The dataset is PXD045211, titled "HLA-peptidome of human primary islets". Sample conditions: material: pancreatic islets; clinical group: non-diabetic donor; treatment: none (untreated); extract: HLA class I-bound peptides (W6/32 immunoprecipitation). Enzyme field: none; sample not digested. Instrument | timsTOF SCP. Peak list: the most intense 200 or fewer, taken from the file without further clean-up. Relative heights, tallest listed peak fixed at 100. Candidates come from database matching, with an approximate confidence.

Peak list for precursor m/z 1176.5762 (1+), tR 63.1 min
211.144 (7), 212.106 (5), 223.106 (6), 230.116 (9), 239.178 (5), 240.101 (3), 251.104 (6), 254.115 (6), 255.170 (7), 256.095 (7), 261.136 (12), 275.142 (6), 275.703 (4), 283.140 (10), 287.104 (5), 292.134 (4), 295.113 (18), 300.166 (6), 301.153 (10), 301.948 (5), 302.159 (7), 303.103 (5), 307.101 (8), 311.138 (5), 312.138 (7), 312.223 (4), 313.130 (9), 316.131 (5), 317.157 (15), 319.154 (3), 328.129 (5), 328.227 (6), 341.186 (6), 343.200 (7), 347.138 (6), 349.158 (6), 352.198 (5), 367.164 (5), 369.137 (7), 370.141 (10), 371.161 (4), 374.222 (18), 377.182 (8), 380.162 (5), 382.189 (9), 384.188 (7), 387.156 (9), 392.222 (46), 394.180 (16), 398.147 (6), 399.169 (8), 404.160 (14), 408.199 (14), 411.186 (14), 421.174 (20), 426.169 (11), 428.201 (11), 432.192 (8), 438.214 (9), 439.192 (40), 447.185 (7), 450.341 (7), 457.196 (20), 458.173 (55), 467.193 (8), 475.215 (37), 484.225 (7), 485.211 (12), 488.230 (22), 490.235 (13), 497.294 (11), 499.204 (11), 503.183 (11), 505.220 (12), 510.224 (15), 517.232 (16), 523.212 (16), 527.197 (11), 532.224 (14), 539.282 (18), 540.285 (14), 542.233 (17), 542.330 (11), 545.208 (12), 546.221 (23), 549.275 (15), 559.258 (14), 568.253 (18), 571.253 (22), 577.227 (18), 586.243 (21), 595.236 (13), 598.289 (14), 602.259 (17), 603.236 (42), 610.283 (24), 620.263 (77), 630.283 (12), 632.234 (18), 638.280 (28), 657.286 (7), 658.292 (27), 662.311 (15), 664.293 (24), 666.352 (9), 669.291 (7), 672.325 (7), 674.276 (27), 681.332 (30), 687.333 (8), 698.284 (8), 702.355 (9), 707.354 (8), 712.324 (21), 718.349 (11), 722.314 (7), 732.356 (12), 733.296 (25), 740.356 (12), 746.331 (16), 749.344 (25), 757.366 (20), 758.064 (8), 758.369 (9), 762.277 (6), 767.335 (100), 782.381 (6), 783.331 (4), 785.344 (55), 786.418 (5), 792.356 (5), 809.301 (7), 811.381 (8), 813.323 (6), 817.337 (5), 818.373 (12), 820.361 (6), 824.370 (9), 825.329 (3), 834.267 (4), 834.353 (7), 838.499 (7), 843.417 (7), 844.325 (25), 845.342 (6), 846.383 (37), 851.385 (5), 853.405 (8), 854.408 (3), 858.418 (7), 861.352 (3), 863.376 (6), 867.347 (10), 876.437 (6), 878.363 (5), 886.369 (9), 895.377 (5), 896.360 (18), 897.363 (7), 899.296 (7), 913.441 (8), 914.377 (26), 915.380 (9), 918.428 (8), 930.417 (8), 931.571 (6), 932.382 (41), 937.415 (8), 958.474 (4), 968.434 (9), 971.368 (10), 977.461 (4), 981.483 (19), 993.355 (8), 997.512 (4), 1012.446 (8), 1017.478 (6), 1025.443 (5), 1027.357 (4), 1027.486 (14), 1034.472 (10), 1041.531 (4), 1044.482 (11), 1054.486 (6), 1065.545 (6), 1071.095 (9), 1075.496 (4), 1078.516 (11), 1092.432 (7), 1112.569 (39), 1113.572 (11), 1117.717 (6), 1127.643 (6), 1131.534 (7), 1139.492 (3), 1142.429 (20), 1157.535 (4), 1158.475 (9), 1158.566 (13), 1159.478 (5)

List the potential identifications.
AQTSSYFM(ox)LI (prob. 0.99)

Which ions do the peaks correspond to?
301.153 → b3
328.227 → y3-64
392.222 → y3
408.199 → int(FM(ox)L)
458.173 → int(YFM(ox))
475.215 → b5
485.211 → int(SSYF)
545.208 → int(SYFM(ox))
571.253 → int(YFM(ox)L)
610.283 → a6
620.263 → b6-18
638.280 → b6
702.355 → y5
767.335 → b7-18
785.344 → b7
858.418 → y7-18
914.377 → b8-18
915.380 → b8-18 iso1
932.382 → b8
977.461 → y8
1041.531 → y9-64
1112.569 → precursor-64
1113.572 → precursor-64 iso1

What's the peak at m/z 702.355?
m/z: 702.355 | Ion: y5 | Description: the last 5 residues (YFMLI), charge 1+

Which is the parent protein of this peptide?
Lithostathine-1-alpha (REG1A, P05451), residues 2 to 11.